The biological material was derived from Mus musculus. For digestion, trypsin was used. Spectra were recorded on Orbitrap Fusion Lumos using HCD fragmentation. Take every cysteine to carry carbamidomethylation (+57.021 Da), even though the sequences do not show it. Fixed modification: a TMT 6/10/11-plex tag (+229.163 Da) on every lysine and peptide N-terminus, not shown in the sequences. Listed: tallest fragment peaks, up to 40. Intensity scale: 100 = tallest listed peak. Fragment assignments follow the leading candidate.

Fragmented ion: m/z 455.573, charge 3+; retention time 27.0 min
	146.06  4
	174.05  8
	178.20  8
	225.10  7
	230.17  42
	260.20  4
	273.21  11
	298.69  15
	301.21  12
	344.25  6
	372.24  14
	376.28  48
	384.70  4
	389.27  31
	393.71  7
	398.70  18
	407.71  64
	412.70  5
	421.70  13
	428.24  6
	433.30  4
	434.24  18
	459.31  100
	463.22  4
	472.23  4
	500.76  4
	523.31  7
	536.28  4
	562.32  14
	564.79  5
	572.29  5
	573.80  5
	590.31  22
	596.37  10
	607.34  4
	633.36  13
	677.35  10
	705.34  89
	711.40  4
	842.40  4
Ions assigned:
y1+ 376.28
y2+ 523.31
b1+ 301.21
b2+ 372.24
b3+ 590.31
b4+ 705.34
b5+ 842.40
b5++ 421.70
y2-CH4SO+ 459.31
y3-CH4SO+ 596.37
y4-CH4SO+ 711.40
b5-H2O++ 412.70
a1+ 273.21
a2+ 344.25
a3+ 562.32
a4+ 677.35
prec-CH4SO+++ 434.24
whole tag 230.17
Candidate peptides:
1. AAW(diox)DHM(ox)K: high
Modified residues: dioxidation on W3 and oxidation on M6
Elemental formula: C54[13C]8H95N13[15N]2O17S
Monoisotopic mass: 1363.6960 Da
Intensity explained: 65%
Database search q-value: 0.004
From protein: Peroxisomal multifunctional enzyme type 2 (Hsd17b4, P51660)
Residues: 133-139
Species: Mus musculus
Residues the ladder does not order: none